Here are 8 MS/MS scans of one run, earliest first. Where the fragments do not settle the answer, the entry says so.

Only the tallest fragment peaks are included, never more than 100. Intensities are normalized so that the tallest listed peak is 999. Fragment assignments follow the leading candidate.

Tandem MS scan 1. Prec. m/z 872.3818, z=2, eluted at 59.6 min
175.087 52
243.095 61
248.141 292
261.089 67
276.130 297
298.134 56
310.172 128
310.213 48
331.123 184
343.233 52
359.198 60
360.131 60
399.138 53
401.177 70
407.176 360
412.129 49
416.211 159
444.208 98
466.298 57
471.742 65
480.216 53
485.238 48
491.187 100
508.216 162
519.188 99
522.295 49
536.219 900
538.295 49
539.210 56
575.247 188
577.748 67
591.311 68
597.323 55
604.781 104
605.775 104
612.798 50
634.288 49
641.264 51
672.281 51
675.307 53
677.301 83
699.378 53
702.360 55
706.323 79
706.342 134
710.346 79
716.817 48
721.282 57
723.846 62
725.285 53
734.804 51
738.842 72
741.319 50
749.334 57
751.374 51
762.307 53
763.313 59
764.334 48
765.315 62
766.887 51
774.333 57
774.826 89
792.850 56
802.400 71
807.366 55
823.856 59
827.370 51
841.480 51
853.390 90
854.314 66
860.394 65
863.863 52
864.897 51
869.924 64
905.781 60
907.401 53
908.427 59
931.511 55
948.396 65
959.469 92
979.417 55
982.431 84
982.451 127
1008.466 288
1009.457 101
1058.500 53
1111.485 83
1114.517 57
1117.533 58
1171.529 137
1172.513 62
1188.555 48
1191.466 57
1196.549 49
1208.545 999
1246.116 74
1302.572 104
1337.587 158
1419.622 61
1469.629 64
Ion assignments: 248.141 = a2 | 276.130 = b2 | 407.176 = b3 | 536.219 = b4 | 591.311 = y5 | 604.781 = y10^2 | 706.342 = y6 | 734.804 = y12^2 | 762.307 = b6 | 853.390 = y7 | 863.863 = prec-NH3^2 | 982.451 = y8 | 1111.485 = y9 | 1208.545 = y10 | 1337.587 = y11
First choice: [Carbamidomethyl]-FAMEPEEFDSDTLR (medium, 75%)

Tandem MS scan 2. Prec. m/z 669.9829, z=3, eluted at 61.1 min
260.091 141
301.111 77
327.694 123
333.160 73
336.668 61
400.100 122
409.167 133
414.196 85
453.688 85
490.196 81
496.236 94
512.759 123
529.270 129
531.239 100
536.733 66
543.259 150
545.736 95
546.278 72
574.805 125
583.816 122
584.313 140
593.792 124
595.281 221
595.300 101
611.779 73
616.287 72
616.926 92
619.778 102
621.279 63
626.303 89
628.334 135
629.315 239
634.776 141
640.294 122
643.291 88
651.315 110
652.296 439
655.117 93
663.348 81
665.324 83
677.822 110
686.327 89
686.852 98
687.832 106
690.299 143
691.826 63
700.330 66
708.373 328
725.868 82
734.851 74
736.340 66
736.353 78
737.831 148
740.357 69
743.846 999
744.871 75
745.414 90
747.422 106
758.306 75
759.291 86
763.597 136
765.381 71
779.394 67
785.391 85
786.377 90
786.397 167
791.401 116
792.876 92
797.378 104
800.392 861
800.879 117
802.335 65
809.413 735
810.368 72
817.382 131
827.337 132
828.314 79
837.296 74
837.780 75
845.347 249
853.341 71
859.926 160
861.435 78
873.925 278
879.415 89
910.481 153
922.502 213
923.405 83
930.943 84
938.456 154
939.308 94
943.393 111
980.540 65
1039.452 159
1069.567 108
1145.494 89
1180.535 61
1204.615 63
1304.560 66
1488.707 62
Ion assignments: 301.111 = internal AND | 409.167 = y3 | 414.196 = internal ANDL | 529.270 = b9^2 | 593.792 = b10^2 | 629.315 = b11^2 | 665.324 = b6-NH3 | 677.822 = b12-NH3^2 | 686.327 = b12^2 | 734.851 = b13-H2O^2 | 743.846 = b13^2 | 779.394 = b7-H2O | 791.401 = b14-H2O^2 | 797.378 = b7 | 800.392 = b14^2 | 873.925 = b15^2 | 910.481 = b8 | 938.456 = b16^2
First choice: YGVKPHDIFEANDLFEN (high, 99%)

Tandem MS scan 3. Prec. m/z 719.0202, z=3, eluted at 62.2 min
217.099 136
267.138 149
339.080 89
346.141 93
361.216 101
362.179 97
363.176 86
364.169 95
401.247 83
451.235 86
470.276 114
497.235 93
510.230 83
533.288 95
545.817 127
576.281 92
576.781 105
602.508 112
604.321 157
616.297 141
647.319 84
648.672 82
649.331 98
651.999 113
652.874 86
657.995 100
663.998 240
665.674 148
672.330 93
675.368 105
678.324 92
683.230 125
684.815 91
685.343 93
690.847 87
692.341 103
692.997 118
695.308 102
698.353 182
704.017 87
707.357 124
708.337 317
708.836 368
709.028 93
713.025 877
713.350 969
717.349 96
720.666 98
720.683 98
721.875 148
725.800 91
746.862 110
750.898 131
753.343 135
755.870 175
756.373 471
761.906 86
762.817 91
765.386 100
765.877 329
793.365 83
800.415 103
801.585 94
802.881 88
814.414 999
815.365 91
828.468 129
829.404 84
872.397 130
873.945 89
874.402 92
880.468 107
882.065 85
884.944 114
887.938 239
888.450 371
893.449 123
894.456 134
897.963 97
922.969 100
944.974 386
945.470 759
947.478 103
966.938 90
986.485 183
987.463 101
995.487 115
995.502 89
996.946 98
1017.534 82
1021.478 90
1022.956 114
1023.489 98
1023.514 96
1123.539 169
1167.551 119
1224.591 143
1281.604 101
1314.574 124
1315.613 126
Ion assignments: 267.138 = y2 | 510.230 = y4-H2O | 533.288 = b5 | 576.281 = b11^2 | 576.781 = b11^2 isotope | 604.321 = b6 | 708.337 = b13^2 | 708.836 = b13^2 isotope | 713.025 = prec-H2O^3 | 713.350 = prec-NH3^3 | 755.870 = b14-H2O^2 | 756.373 = b14-NH3^2 | 802.881 = y14-H2O^2 | 814.414 = b15^2 | 887.938 = b16^2 | 944.974 = b17^2 | 945.470 = b17^2 isotope | 986.485 = y8-H2O | 987.463 = y8-NH3 | 995.502 = b18^2 | 1123.539 = y9-H2O
First choice: NAPLHAPPSEHYTIVFNTF (medium, 80%)

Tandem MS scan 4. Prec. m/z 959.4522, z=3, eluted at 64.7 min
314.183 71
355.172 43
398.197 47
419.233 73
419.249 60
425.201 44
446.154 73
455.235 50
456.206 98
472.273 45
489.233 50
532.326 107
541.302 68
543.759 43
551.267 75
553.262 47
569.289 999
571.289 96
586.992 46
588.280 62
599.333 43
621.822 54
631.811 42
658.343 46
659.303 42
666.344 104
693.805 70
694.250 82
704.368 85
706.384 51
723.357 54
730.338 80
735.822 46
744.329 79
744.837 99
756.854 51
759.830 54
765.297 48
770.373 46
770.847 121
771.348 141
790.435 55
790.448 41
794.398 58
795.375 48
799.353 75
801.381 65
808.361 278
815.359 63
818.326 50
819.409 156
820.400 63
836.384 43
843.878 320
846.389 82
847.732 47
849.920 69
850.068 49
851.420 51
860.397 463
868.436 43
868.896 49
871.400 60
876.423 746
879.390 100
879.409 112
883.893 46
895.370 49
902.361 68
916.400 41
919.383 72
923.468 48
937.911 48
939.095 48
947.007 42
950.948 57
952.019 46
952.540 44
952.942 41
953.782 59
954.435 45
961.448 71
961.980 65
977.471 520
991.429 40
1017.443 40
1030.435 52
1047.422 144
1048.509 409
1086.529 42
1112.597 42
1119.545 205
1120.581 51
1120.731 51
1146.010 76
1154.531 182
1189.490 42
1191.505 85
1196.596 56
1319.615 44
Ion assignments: 419.249 = y3 | 456.206 = b5 | 489.233 = y9^2 | 532.326 = y4 | 551.267 = y11-H2O^2 | 569.289 = b6 | 666.344 = b7 | 704.368 = y6 | 723.357 = b8 | 794.398 = b9 | 801.381 = y7-H2O | 819.409 = y7 | 851.420 = b10 | 876.423 = y8 | 953.782 = prec-NH3^3 | 977.471 = y9 | 1048.509 = y10 | 1119.545 = y11 | 1146.010 = y25-NH3^2 | 1154.531 = y25^2
First choice: VGDSPIPGAGAYADDTAGAAAATGN[Deamidated]GDILMR (fairly high, 90%)

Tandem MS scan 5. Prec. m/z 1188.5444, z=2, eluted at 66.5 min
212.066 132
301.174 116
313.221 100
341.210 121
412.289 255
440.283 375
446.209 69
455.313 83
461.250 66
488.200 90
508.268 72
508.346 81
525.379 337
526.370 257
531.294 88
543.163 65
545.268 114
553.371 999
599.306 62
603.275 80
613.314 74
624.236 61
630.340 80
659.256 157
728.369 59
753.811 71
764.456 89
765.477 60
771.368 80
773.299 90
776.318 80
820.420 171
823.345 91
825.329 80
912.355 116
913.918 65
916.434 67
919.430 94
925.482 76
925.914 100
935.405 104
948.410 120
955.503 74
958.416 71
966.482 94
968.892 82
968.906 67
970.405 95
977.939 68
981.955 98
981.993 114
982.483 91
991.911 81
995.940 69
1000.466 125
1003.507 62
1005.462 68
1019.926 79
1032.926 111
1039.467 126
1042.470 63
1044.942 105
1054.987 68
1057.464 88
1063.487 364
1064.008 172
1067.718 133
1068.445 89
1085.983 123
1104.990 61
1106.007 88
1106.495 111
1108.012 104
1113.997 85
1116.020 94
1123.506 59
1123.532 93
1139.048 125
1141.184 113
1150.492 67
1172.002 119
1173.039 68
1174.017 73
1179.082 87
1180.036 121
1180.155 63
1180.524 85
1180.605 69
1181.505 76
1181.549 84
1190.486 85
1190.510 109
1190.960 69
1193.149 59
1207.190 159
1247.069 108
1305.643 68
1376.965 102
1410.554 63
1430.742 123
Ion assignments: 313.221 = a4 | 341.210 = b4 | 412.289 = a5 | 440.283 = b5 | 553.371 = b6 | 659.256 = y5 | 764.456 = b8 | 773.299 = y6 | 912.355 = y15^2 | 916.434 = b17^2 | 968.906 = y16^2 | 981.955 = b18^2 | 1054.987 = b19-NH3^2 | 1063.487 = b19^2 | 1104.990 = b20-H2O^2 | 1113.997 = b20^2 | 1123.506 = y20-NH3^2 | 1180.036 = prec-NH3^2
First choice: LGGIVLPNDGQC[Carbamidomethyl]HLENNMYTM (fairly high, 85%)

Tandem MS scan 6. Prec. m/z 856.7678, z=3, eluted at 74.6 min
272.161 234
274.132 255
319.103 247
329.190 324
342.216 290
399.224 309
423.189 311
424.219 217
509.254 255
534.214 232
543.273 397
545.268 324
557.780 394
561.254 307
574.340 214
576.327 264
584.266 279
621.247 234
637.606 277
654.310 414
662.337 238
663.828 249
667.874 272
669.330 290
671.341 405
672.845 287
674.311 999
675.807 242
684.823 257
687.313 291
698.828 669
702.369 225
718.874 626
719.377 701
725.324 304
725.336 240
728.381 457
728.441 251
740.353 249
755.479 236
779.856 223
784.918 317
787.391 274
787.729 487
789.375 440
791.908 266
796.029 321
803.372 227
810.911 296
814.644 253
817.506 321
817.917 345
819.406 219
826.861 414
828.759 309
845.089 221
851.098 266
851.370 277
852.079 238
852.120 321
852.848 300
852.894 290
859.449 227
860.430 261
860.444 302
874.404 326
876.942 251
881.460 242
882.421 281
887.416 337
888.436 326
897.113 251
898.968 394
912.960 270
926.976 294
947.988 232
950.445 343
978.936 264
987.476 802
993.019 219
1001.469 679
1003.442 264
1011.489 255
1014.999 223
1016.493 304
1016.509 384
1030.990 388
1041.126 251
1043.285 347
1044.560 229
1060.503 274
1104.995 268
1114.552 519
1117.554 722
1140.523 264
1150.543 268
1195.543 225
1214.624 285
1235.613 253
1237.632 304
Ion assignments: 272.161 = internal GTL | 329.190 = y3 | 545.268 = y5 | 557.780 = y10^2 | 662.337 = b14-H2O^2 | 671.341 = b14^2 | 674.311 = y6 | 718.874 = b15-H2O^2 | 719.377 = b15-H2O^2 isotope | 803.372 = b8 | 851.098 = prec-NH3^3 | 874.404 = b9 | 887.416 = y8 | 947.988 = b19^2 | 987.476 = b10 | 1001.469 = y9 | 1114.552 = y10
First choice: [Delta:H(2)C(2)]-EGDAHPLGALPVGTLINNVESEPGR (very low, 30%)

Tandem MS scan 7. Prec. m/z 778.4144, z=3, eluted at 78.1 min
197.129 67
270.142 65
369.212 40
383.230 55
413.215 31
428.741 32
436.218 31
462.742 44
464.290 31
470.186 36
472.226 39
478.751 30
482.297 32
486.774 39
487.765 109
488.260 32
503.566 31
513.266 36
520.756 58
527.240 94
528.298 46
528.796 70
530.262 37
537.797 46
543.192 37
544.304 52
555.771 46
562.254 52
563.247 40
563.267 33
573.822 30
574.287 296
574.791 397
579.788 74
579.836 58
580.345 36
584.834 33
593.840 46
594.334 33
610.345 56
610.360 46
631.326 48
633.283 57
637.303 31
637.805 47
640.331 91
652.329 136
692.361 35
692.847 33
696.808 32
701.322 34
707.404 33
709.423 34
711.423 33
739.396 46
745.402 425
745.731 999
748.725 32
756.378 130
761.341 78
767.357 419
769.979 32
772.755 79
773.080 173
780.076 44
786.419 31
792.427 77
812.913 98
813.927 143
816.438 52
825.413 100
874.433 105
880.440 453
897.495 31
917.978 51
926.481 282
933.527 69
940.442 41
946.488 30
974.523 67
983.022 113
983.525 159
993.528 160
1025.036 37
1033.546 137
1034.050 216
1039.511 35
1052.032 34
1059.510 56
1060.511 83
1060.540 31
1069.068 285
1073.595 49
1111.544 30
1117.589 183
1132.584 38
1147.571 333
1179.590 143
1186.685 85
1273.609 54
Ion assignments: none
First choice: unassigned

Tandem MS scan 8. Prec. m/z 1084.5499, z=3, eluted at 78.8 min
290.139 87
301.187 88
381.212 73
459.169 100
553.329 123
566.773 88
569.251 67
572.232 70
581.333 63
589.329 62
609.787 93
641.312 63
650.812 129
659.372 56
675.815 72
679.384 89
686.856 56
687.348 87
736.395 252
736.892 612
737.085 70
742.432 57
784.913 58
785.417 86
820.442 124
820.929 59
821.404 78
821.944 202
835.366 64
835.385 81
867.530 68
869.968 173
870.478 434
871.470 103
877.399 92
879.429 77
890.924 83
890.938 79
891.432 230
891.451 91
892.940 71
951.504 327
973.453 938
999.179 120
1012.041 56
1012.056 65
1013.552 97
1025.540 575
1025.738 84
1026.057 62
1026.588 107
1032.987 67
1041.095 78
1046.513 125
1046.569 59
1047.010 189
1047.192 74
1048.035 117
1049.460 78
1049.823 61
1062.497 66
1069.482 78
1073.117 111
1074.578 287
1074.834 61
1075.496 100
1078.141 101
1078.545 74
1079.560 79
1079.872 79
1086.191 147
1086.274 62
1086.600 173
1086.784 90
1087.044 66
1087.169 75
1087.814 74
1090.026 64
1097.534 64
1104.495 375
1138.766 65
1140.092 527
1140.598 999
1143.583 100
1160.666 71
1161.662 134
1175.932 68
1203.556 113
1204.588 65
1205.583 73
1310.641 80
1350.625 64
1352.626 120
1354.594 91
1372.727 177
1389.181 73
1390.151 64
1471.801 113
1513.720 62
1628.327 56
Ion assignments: 290.139 = y2 | 675.815 = y11^2 | 679.384 = b6 | 686.856 = b12^2 | 736.395 = b13^2 | 784.913 = b14^2 | 785.417 = b14^2 isotope | 820.442 = b15^2 | 869.968 = b16^2 | 890.938 = y15^2 | 951.504 = b17^2 | 973.453 = y8 | 1046.513 = y18^2 | 1047.010 = y18^2 isotope | 1074.578 = b19^2 | 1078.545 = prec-H2O^3 | 1104.495 = y9 | 1140.092 = b20^2 | 1140.598 = b20^2 isotope | 1203.556 = y10 | 1350.625 = y11 | 1372.727 = b12 | 1471.801 = b13 | 1513.720 = y12
First choice: LLLHSDRDPIPDVPAVYFVMPTEENIDR (fairly high, 90%)

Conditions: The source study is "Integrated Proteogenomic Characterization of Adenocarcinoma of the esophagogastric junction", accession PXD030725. Material from Homo sapiens was analysed. Tissue ground under liquid nitrogen, lysed, TCA precipitated, trypsin digested; phosphopeptides enriched by IMAC; nanoElute reversed-phase gradient, timsTOF Pro in PASEF mode. Recorded for this sample: material: esophagogastric junction tissue. The protease here was trypsin.